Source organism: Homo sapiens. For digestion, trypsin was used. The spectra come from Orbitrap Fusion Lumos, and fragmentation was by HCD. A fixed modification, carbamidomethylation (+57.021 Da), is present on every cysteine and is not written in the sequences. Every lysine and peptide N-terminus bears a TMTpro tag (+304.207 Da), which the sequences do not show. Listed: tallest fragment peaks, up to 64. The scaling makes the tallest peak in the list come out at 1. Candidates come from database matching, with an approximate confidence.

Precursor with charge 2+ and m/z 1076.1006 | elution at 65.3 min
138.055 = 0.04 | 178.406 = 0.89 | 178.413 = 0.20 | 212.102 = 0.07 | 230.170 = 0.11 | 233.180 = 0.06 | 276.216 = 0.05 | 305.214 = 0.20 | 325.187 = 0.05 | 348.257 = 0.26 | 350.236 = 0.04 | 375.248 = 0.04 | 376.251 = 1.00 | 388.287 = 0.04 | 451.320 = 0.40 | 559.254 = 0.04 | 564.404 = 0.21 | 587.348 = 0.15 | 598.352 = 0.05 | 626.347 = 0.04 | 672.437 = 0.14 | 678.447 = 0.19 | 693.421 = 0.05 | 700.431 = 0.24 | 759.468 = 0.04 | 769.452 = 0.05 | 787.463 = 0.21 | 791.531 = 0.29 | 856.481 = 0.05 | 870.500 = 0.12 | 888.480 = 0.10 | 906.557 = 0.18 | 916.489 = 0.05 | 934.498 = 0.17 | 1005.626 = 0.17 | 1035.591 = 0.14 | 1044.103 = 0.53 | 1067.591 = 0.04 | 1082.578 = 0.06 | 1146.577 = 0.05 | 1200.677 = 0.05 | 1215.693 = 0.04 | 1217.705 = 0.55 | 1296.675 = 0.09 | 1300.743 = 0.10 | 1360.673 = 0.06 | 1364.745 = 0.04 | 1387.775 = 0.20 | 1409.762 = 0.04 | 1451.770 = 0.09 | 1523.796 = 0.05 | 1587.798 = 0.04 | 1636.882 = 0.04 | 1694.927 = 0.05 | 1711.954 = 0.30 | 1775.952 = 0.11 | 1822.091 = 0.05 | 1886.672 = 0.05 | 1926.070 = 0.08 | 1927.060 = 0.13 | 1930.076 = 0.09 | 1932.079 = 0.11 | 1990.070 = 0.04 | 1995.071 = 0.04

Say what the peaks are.
| m/z | ion |
|---|---|
| 212.10 | internal PN |
| 305.21 | tag ion |
| 325.19 | internal PNI |
| 348.26 | a1 |
| 376.25 | b1 |
| 451.32 | y1 |
| 559.25 | internal PNISM[+15.9949] |
| 564.40 | y2 |
| 587.35 | b3 |
| 672.44 | a4 |
| 678.45 | y3 |
| 700.43 | b4 |
| 759.47 | a5 |
| 769.45 | b5-H2O |
| 787.46 | b5 |
| 791.53 | y4 |
| 856.48 | y13-CH4SO++ |
| 870.50 | b6-CH4SO |
| 888.48 | y13++ |
| 906.56 | y5 |
| 916.49 | b6-H2O |
| 934.50 | b6 |
| 1005.63 | y6 |
| 1044.10 | prec-CH4SO++ |
| 1067.59 | prec-NH3++ |
| 1082.58 | b8-CH4SO |
| 1146.58 | b8 |
| 1200.68 | y8-NH3 |
| 1217.71 | y8 |
| 1296.68 | b10-CH4SO |
| 1300.74 | y9-CH4SO |
| 1360.67 | b10 |
| 1364.75 | y9 |
| 1387.78 | y10-CH4SO |
| 1409.76 | b11-CH4SO |
| 1451.77 | y10 |
| 1523.80 | b12-CH4SO |
| 1587.80 | b12 |
| 1636.88 | b13-CH4SO |
| 1711.95 | y13-CH4SO |
| 1775.95 | y13 |

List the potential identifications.
APNISM[+15.9949]PDVDLNLK - 99%

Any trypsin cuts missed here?
The peptide contains none.

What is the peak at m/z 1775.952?
For m/z 1775.952, the assignment is y13: the last 13 residues (PNISMPDVDLNLK), charge 1+.

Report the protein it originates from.
Neuroblast differentiation-associated protein AHNAK (AHNAK, Q09666), residues 2450 to 2463.

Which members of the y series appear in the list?
y1, y2, y3, y4, y5, y6, y8, y9, y10 and y13.